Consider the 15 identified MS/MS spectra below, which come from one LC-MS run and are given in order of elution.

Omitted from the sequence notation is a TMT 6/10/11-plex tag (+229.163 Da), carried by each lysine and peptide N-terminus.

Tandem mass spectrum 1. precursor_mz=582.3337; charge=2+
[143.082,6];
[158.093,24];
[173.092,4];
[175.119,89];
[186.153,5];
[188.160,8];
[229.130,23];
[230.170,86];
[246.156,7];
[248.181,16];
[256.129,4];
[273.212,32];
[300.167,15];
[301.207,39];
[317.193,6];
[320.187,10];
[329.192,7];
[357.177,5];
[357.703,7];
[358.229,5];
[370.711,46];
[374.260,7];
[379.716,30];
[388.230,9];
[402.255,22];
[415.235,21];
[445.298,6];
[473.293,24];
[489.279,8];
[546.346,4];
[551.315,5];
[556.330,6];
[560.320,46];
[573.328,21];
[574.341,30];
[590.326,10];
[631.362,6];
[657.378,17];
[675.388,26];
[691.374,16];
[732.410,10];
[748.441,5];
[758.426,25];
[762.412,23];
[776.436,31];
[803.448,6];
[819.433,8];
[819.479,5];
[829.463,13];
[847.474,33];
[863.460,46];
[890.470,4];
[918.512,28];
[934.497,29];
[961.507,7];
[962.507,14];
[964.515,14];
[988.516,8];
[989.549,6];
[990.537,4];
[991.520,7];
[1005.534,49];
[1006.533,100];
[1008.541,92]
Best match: ATATTTAAAR (99%)
Fragment matches:
mz,ion
143.082,internal AA
158.093,y1-NH3
173.092,internal TA
175.119,y1
229.130,y2-NH3
230.170,cleaved tag
246.156,y2
273.212,a1
300.167,y3-NH3
301.207,b1
317.193,y3
374.260,a2
388.230,y4
402.255,b2
445.298,a3
473.293,b3
489.279,y5
546.346,a4
556.330,b4-H2O
573.328,precursor-H2O++
574.341,b4
590.326,y6
657.378,b5-H2O
675.388,b5
691.374,y7
748.441,a6
758.426,b6-H2O
762.412,y8
776.436,b6
819.479,a7
829.463,b7-H2O
847.474,b7
863.460,y9
918.512,b8
989.549,b9

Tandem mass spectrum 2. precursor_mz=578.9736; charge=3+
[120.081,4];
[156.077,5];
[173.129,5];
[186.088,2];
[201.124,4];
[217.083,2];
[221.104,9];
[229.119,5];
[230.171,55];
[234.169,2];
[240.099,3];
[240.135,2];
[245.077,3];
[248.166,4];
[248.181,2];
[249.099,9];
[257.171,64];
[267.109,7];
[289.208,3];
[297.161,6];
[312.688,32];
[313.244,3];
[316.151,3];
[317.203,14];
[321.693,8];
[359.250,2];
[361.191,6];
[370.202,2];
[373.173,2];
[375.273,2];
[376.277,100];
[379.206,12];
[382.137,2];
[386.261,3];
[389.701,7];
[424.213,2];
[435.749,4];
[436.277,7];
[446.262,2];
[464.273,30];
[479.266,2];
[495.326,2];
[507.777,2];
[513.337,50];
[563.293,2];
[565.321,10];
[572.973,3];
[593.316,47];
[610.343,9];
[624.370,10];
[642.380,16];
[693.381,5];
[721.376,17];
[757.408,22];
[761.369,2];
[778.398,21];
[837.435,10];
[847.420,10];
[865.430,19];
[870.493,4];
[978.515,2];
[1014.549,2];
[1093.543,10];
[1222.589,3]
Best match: SFEQGSLDEHK (99%)
Fragment matches:
mz,ion
120.081,imm(F)
173.129,internal SL-CO
186.088,internal QG
201.124,internal SL
217.083,internal DE-CO
229.119,internal LD
230.171,cleaved tag
245.077,internal DE
249.099,internal EH-H2O
257.171,y2++
267.109,internal EH
289.208,a1
312.688,y3-H2O++
316.151,internal SLD
317.203,b1
321.693,y3++
359.250,y1-NH3
370.202,y4-H2O++
373.173,internal GSLD
376.277,y1
379.206,y4++
382.137,internal DEH
435.749,y5++
436.277,a2
446.262,b2-H2O
464.273,b2
479.266,y6++
495.326,y2-H2O
507.777,y7++
513.337,y2
563.293,y8-NH3++
565.321,a3
572.973,precursor-H2O+++
593.316,b3
624.370,y3-H2O
642.380,y3
693.381,a4
721.376,b4
757.408,y4
761.369,b5-NH3
778.398,b5
837.435,a6
847.420,b6-H2O
865.430,b6
870.493,y5
978.515,b7
1014.549,y7
1093.543,b8
1222.589,b9

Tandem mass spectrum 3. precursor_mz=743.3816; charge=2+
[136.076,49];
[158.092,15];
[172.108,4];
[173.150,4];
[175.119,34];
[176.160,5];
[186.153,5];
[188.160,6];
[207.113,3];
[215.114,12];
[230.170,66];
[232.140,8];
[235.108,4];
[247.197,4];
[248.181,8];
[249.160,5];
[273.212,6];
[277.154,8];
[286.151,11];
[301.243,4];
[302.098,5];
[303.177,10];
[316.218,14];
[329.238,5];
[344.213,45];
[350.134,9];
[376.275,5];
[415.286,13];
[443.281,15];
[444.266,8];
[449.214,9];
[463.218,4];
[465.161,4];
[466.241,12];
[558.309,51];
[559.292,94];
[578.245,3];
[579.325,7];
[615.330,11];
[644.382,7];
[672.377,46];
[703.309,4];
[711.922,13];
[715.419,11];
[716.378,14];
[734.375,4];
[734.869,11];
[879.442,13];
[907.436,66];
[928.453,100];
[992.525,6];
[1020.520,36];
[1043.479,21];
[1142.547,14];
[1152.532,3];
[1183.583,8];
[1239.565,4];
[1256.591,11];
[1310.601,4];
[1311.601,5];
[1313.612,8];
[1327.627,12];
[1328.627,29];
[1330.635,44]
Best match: NVDGEYLYAGR (99%)
Fragment matches:
mz,ion
136.076,imm(Y)
158.092,y1-NH3
175.119,y1
207.113,internal YA-CO
215.114,y2-NH3
230.170,cleaved tag
232.140,y2
235.108,internal YA
249.160,internal YL-CO
277.154,internal YL
286.151,y3-NH3
302.098,internal DGE
303.177,y3
316.218,a1
344.213,b1
350.134,internal GEY
415.286,a2
443.281,b2
449.214,y4-NH3
463.218,internal GEYL
465.161,internal DGEY
466.241,y4
558.309,b3
579.325,y5
615.330,b4
734.375,precursor-H2O++
734.869,precursor-NH3++
879.442,a6
907.436,b6
928.453,y8
992.525,a7
1020.520,b7
1043.479,y9
1142.547,y10
1183.583,b8

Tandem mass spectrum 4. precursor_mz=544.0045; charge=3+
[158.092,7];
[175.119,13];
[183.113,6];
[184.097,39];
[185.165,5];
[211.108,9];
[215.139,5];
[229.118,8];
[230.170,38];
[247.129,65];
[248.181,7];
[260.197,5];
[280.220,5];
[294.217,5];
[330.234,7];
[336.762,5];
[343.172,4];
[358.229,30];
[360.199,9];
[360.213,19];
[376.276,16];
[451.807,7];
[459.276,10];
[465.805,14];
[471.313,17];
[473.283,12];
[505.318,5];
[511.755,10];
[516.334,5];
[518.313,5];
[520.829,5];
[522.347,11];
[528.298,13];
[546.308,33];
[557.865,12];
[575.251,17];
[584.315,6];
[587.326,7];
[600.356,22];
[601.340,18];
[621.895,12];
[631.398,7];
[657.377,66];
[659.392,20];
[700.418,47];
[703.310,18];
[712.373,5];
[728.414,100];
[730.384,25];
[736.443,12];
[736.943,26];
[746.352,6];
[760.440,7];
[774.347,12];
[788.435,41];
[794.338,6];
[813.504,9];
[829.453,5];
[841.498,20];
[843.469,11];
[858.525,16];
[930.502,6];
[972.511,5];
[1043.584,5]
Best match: KLTELAQVGGR (90%)
Fragment matches:
mz,ion
158.092,y1-NH3
175.119,y1
230.170,cleaved tag
294.217,b1++
465.805,b4++
522.347,b5++
557.865,b6++
587.326,y6
621.895,b7++
829.453,y8
930.502,y9
1043.584,y10
Another precursor seems to contribute: QTSIEIEQLNAR (3+), giving y3 360.199, b2 459.276, y4 473.283, b3 546.308, y5 601.340, b4 659.392, y6 730.384, b5 788.435, y7 843.469, y8 972.511

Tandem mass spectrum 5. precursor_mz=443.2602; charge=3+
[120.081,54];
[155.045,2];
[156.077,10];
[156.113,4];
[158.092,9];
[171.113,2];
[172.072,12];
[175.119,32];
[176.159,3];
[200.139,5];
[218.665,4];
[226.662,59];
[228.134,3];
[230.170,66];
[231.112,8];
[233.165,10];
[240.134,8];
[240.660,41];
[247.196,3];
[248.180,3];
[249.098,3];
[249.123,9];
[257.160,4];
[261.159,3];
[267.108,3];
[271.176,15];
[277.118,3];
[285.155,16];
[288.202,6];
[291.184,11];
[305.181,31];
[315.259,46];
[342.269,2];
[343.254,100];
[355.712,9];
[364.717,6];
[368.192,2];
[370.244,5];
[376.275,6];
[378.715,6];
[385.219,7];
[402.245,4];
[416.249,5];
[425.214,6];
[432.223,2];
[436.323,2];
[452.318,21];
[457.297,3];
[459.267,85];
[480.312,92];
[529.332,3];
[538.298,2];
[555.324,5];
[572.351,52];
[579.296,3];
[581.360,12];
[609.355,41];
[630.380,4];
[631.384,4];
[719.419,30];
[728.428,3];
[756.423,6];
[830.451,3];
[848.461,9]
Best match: IHEFIGNIR (99%)
Fragment matches:
mz,ion
120.081,imm(F)
158.092,y1-NH3
171.113,internal IG
172.072,internal GN
175.119,y1
200.139,internal NI-CO
228.134,internal NI
230.170,cleaved tag
233.165,internal FI-CO
240.660,b2++
249.098,internal HE-H2O
249.123,internal EF-CO
261.159,internal FI
267.108,internal HE
271.176,y2-NH3
277.118,internal EF
285.155,internal IGN
288.202,y2
305.181,b3++
315.259,a1
343.254,b1
378.715,b4++
385.219,y3-NH3
402.245,y3
432.223,internal FIGN
452.318,a2
459.267,y4
480.312,b2
555.324,y5-NH3
572.351,y5
581.360,a3
609.355,b3
719.419,y6
728.428,a4
756.423,b4
830.451,y7-H2O
848.461,y7

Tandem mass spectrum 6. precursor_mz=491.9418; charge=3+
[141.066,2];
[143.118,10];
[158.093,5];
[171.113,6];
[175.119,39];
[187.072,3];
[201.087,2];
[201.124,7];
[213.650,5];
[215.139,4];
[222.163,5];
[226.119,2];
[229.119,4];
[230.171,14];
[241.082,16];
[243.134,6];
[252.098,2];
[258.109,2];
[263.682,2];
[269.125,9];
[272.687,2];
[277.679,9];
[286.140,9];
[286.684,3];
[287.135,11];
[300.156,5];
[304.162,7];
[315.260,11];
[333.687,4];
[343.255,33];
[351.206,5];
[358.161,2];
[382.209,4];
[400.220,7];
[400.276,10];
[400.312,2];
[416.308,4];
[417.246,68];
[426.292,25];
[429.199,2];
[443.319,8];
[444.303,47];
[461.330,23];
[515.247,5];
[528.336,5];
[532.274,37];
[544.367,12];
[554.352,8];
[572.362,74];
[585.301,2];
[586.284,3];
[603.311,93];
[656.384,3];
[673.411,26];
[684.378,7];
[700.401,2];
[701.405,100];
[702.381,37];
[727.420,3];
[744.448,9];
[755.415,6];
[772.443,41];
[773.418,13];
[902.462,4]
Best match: LTQEAVADLER (99%)
Fragment matches:
mz,ion
143.118,internal AV-CO
158.093,y1-NH3
171.113,internal AV
175.119,y1
187.072,internal AD
201.087,internal EA
201.124,internal DL-CO
215.139,internal LE-CO
229.119,internal DL
230.171,cleaved tag
243.134,internal LE
258.109,internal QE
286.140,internal VAD
287.135,y2-NH3
300.156,internal EAV
304.162,y2
315.260,a1
343.255,b1
358.161,internal DLE
400.220,y3-NH3
416.308,a2
417.246,y3
426.292,b2-H2O
429.199,internal ADLE
444.303,b2
515.247,y4-NH3
532.274,y4
544.367,a3
554.352,b3-H2O
572.362,b3
585.301,y5-H2O
586.284,y5-NH3
603.311,y5
673.411,a4
684.378,b4-NH3
701.405,b4
702.381,y6
744.448,a5
755.415,b5-NH3
772.443,b5
773.418,y7
902.462,y8

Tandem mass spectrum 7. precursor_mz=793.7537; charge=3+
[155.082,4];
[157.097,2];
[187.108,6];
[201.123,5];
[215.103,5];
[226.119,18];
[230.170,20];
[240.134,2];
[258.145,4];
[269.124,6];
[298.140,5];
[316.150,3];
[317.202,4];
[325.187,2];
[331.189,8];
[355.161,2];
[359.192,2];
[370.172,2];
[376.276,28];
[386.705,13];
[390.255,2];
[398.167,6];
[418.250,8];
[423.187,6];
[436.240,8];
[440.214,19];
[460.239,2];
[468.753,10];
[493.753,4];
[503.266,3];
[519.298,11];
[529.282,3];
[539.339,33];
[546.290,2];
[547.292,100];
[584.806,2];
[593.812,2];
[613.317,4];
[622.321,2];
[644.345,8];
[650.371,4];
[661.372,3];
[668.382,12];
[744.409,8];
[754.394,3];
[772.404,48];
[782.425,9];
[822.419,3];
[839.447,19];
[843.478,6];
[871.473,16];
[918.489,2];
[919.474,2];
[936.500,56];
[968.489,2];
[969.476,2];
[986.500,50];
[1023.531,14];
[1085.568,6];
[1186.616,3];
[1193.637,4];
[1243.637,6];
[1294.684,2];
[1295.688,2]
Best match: STEPQVDVTGLSPGNEYK (99%)
Fragment matches:
mz,ion
155.082,internal PG
187.108,internal VD-CO
201.123,internal VT
215.103,internal VD
226.119,internal PQ
230.170,cleaved tag
240.134,internal VTG-H2O
258.145,internal VTG
269.124,internal PGN
298.140,internal DVT-H2O
316.150,internal DVT
317.202,b1
325.187,internal PQV
355.161,internal EPQ
359.192,internal TGLS
376.276,y1
390.255,a2
398.167,internal PGNE
418.250,b2
440.214,internal PQVD
460.239,y6-NH3++
468.753,y6++
503.266,y7-H2O++
519.298,a3
529.282,b3-H2O
539.339,y2
547.292,b3
644.345,b4
650.371,y3-H2O
668.382,y3
744.409,a5
754.394,b5-H2O
772.404,b5
782.425,y4
822.419,y5-NH3
839.447,y5
843.478,a6
871.473,b6
918.489,y6-H2O
919.474,y6-NH3
936.500,y6
968.489,b7-H2O
969.476,b7-NH3
986.500,b7
1023.531,y7
1085.568,b8
1186.616,b9
1193.637,y9
1243.637,b10
1294.684,y10
1295.688,y10 isotope

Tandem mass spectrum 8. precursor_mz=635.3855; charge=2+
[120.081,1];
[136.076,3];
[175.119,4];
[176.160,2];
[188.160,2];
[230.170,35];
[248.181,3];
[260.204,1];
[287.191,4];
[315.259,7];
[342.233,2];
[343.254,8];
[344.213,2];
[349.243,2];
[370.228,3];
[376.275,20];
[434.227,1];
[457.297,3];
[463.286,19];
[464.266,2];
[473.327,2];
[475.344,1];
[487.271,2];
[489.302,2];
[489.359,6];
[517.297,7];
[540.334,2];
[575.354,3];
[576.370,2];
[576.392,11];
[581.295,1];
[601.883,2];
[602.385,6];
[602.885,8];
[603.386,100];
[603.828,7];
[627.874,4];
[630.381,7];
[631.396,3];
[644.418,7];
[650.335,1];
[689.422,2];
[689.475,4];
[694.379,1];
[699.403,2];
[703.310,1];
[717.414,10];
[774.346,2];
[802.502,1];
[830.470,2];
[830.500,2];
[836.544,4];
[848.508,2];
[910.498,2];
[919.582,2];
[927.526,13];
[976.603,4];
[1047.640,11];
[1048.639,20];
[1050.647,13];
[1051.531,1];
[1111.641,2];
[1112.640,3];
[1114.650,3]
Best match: GM[+15.9949]FISIK (90%)
Fragment matches:
mz,ion
120.081,imm(F)
230.170,cleaved tag
287.191,b1
370.228,b2-CH4SO
376.275,y1
434.227,b2
489.359,y2
517.297,b3-CH4SO
576.392,y3
581.295,b3
603.386,precursor-CH4SO++
630.381,b4-CH4SO
689.475,y4
694.379,b4
717.414,b5-CH4SO
830.500,b6-CH4SO
836.544,y5
919.582,y6-CH4SO

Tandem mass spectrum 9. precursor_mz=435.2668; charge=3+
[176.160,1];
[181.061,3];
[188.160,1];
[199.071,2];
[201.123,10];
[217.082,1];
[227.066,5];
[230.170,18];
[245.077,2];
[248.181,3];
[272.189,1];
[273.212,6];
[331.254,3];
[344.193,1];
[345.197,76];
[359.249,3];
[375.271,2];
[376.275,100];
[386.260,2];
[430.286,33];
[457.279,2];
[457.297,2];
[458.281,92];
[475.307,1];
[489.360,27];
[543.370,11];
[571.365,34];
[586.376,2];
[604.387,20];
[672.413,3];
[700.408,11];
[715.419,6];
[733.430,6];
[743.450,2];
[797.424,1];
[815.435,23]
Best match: DLIEDIK (85%); else DILEDIK (15%)
I/L variants: identical fragment masses.
Fragment matches, taking the likeliest candidate:
mz,ion
217.082,internal ED-CO
227.066,internal ED-H2O
230.170,cleaved tag
245.077,internal ED
345.197,b1
359.249,y1-NH3
376.275,y1
430.286,a2
458.281,b2
489.360,y2
543.370,a3
571.365,b3
586.376,y3-H2O
604.387,y3
672.413,a4
700.408,b4
715.419,y4-H2O
733.430,y4
797.424,b5-H2O
815.435,b5

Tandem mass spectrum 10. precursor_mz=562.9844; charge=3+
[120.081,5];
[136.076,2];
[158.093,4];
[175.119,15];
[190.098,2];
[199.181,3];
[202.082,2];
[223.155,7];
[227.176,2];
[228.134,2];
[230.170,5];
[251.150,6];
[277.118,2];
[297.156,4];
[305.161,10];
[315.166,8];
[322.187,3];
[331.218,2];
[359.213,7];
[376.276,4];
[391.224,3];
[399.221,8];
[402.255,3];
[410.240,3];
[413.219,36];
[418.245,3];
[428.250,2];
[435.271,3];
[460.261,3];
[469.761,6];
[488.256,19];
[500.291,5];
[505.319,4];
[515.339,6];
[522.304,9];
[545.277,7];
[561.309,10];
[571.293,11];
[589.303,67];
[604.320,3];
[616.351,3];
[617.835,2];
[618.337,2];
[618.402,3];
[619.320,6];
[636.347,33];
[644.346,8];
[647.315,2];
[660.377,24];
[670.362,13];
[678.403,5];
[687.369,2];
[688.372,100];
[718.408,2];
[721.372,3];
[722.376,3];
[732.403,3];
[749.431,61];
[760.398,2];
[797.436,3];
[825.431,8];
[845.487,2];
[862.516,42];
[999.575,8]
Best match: EETVHLLNSLFR (99%)
Fragment matches:
mz,ion
120.081,imm(F)
158.093,y1-NH3
175.119,y1
199.181,internal LL-CO
202.082,internal NS
223.155,internal HL-CO
227.176,internal LL
228.134,internal LN
230.170,cleaved tag
251.150,internal HL
297.156,internal LNS-H2O
305.161,y2-NH3
315.166,internal LNS
322.187,y2
331.218,a1
359.213,b1
413.219,b5++
418.245,y3-NH3
428.250,internal LLNS
435.271,y3
460.261,a2
469.761,b6++
488.256,b2
500.291,y8++
522.304,y4
561.309,a3
571.293,b3-H2O
589.303,b3
617.835,b9-H2O++
618.337,y5-H2O
619.320,y5-NH3
636.347,y5
660.377,a4
670.362,b4-H2O
688.372,b4
732.403,y6-NH3
749.431,y6
797.436,a5
825.431,b5
845.487,y7-NH3
862.516,y7
999.575,y8

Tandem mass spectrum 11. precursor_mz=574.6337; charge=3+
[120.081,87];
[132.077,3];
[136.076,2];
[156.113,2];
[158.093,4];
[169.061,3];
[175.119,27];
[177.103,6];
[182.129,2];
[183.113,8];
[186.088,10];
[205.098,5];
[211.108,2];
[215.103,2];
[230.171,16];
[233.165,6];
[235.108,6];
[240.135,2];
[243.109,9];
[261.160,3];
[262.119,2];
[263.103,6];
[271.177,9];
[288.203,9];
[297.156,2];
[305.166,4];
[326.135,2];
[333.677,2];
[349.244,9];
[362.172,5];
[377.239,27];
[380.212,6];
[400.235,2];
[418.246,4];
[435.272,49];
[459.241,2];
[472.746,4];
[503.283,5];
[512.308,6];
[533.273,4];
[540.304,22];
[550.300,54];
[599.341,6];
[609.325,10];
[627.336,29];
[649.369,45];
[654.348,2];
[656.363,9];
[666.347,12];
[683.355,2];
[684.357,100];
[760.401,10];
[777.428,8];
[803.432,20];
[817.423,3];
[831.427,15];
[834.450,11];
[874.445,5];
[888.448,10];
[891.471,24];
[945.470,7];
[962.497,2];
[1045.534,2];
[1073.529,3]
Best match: FYSGFGGQVDFIR (99%)
Fragment matches:
mz,ion
120.081,imm(F)
136.076,imm(Y)
158.093,y1-NH3
175.119,y1
177.103,internal GF-CO
186.088,internal GQ
205.098,internal GF
215.103,internal VD
230.171,cleaved tag
233.165,internal FI-CO
235.108,internal DF-CO
243.109,internal GGQ
261.160,internal FI
262.119,internal GFG
263.103,internal DF
271.177,y2-NH3
288.203,y2
349.244,a1
362.172,internal VDF
377.239,b1
380.212,y6-H2O++
418.246,y3-NH3
435.272,y3
512.308,a2
533.273,y4-NH3
540.304,b2
550.300,y4
599.341,a3
609.325,b3-H2O
627.336,b3
649.369,y5
656.363,a4
666.347,b4-H2O
684.357,b4
760.401,y6-NH3
777.428,y6
803.432,a5
817.423,y7-NH3
831.427,b5
834.450,y7
874.445,y8-NH3
888.448,b6
891.471,y8
945.470,b7
1045.534,a8
1073.529,b8

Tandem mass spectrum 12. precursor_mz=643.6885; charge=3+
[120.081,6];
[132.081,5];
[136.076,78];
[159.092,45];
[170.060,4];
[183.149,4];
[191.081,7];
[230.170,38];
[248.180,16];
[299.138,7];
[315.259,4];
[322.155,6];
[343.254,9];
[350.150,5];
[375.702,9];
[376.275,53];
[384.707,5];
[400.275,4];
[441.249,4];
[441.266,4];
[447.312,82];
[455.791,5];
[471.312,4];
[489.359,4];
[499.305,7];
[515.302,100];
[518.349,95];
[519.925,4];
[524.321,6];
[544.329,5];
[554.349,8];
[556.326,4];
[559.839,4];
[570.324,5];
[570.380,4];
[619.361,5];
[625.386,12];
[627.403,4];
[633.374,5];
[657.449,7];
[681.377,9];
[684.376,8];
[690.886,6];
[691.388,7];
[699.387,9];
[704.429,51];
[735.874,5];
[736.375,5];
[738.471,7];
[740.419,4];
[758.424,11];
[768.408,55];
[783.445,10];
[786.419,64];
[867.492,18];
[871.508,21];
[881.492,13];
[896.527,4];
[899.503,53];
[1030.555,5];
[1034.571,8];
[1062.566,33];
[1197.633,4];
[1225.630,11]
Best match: IGDPSSIYYWAAK (99%)
Fragment matches:
mz,ion
136.076,imm(Y)
159.092,imm(W)
230.170,cleaved tag
315.259,a1
322.155,internal YW-CO
343.254,b1
350.150,internal YW
376.275,y1
400.275,b2
447.312,y2
515.302,b3
518.349,y3
681.377,b5-H2O
699.387,b5
704.429,y4
758.424,a6
768.408,b6-H2O
786.419,b6
867.492,y5
871.508,a7
881.492,b7-H2O
899.503,b7
1030.555,y6
1034.571,a8
1062.566,b8
1197.633,a9
1225.630,b9

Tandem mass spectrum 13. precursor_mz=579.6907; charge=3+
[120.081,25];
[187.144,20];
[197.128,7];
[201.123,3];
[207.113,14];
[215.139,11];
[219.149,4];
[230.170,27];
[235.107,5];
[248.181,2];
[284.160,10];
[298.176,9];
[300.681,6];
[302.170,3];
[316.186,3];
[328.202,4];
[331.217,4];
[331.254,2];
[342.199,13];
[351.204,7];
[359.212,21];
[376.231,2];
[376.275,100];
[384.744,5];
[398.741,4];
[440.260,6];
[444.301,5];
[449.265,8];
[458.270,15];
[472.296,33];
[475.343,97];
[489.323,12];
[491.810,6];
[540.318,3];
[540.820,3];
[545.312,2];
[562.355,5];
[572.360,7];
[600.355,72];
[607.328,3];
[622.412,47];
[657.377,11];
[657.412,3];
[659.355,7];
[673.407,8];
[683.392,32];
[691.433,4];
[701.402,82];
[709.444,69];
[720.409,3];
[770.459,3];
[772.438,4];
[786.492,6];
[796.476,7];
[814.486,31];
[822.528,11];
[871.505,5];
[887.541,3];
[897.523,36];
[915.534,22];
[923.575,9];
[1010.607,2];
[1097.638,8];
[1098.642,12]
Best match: ELQTLTLSFVK (99%)
Fragment matches:
mz,ion
120.081,imm(F)
187.144,internal TL-CO
197.128,internal TL-H2O
201.123,internal LS
207.113,internal SF-CO
215.139,internal TL
230.170,cleaved tag
235.107,internal SF
284.160,internal TLS-H2O
298.176,internal TLT-H2O
302.170,internal TLS
316.186,internal TLT
331.217,a1
359.212,b1
376.275,y1
444.301,a2
472.296,b2
475.343,y2
572.360,a3
600.355,b3
622.412,y3
673.407,a4
683.392,b4-H2O
691.433,y4-H2O
701.402,b4
709.444,y4
786.492,a5
796.476,b5-H2O
814.486,b5
822.528,y5
887.541,a6
897.523,b6-H2O
915.534,b6
923.575,y6
1010.607,b7-H2O
1097.638,b8-H2O

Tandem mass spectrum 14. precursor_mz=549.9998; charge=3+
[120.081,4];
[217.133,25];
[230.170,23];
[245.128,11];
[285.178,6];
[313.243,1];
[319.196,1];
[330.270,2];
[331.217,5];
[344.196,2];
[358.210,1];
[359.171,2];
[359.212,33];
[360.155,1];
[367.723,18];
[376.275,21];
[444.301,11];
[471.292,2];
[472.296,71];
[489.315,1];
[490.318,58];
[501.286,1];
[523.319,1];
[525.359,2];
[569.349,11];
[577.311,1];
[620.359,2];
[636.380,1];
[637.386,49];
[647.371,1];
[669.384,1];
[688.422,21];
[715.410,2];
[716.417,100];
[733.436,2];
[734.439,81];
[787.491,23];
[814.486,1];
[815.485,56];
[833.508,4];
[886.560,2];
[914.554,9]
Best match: EIPFVVPFNK (99%)
Fragment matches:
mz,ion
120.081,imm(F)
217.133,internal PF-CO
230.170,cleaved tag
245.128,internal PF
319.196,y3++
331.217,a1
344.196,internal PFV
358.210,internal IPF
359.171,internal PFN
359.212,b1
367.723,y4++
376.275,y1
444.301,a2
472.296,b2
490.318,y2
569.349,b3
620.359,y3-NH3
637.386,y3
688.422,a4
716.417,b4
734.439,y4
787.491,a5
815.485,b5
833.508,y5
886.560,a6
914.554,b6

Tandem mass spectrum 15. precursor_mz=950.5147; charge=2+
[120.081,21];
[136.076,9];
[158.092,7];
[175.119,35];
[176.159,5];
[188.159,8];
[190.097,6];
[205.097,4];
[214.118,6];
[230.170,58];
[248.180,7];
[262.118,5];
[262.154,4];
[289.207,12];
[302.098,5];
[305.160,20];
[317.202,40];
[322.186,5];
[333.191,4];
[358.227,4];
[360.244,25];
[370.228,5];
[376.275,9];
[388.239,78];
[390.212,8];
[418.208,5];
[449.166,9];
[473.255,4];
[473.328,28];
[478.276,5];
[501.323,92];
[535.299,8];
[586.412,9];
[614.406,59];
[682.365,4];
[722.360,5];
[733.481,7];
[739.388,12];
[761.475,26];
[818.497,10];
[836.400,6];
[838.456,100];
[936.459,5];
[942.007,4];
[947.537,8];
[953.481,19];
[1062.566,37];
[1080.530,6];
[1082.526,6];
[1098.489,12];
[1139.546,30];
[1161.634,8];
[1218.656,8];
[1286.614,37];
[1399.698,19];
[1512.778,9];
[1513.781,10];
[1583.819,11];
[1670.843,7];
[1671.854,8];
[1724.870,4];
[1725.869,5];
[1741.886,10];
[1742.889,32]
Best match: SALLFGEDVGFGGVFR (99%)
Fragment matches:
mz,ion
120.081,imm(F)
158.092,y1-NH3
175.119,y1
205.097,internal FG
214.118,internal GGV
230.170,cleaved tag
262.118,internal GFG
289.207,a1
302.098,internal GED
305.160,y2-NH3
317.202,b1
322.186,y2
360.244,a2
370.228,b2-H2O
388.239,b2
449.166,internal FGED
473.328,a3
478.276,y4
501.323,b3
535.299,y5
586.412,a4
614.406,b4
682.365,y6
722.360,y7-NH3
733.481,a5
739.388,y7
761.475,b5
818.497,b6
838.456,y8
936.459,y9-NH3
947.537,b7
953.481,y9
1062.566,b8
1082.526,y10
1139.546,y11
1161.634,b9
1218.656,b10
1286.614,y12
1399.698,y13
1512.778,y14
1513.781,y14 isotope
1583.819,y15

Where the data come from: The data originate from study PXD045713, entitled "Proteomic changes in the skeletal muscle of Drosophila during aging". The material is from Drosophila melanogaster. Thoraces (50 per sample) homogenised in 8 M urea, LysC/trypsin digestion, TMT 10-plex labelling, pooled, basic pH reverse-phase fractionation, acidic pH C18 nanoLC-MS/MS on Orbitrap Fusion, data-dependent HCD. Experimental condition: run type: fraction series; strain: w1118; material: thorax (skeletal muscle), male; mixed conditions: age 1 week and 8 weeks; fraction: 8. Enzymatic digestion was performed using trypsin. Instrument: Orbitrap Fusion; fragmentation: HCD.